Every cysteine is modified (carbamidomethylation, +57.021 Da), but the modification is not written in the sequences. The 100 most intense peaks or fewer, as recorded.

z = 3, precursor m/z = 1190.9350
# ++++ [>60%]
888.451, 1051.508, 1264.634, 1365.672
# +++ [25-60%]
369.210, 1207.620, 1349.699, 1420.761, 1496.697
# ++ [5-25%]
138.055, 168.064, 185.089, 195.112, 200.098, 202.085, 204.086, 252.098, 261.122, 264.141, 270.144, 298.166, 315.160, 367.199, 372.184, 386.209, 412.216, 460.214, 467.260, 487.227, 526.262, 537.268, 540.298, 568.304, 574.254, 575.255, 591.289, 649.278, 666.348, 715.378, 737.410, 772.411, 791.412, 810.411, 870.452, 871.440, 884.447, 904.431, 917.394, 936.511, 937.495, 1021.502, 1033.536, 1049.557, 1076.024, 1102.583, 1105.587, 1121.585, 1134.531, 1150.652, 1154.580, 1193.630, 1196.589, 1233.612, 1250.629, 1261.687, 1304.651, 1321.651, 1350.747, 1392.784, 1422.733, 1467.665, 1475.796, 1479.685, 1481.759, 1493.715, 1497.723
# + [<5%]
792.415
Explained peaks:
y5 591.29
y7 791.41
y8 888.45
y9 1051.51
y9^2+ 526.26
y11 1207.62
y12 1264.63
y13 1365.67
y14 1496.70
y21^2+ 1076.02
b4 372.18
b12 1193.63
b13 1250.63
b14 1349.70
b15 1420.76
y4-NH3 460.21
y5-NH3 574.25
y8-H2O 870.45
y8-NH3 871.44
y14-NH3 1479.69
b5-H2O 467.26
b7-H2O 666.35
b10-H2O 937.50
b13-NH3 1233.61
b31-H2O^2+ 1481.76
internal-YP 261.12
internal-APSL 369.21
internal-PSLN 412.22
internal-PSLAQA 568.30
y7 iso1 792.42
Best candidate: VASNLAQSLATHGVAPSLAQASMTGGVYPSLNQSSR (probable)
Formula: C151H248N46O52S; Calculated monoisotopic mass: 3569.7896 Da; Mass error: -1.8 ppm; Explained intensity: 63%; Backbone bonds with an ion: 13 of 35; Measured neutral mass: 3569.783 Da; Order not fixed by the main ion series: V1-N4, L5-H12, P16-S22, G26-V27, S30-L31, N32-R36

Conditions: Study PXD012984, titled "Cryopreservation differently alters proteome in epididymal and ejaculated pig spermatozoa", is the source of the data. The biological material was derived from Sus scrofa domesticus. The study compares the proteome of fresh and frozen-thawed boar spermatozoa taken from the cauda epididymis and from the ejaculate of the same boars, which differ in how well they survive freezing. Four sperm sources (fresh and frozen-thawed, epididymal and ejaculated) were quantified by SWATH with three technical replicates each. Proteins were proteolysed with trypsin. The mass spectrometer was TripleTOF 5600.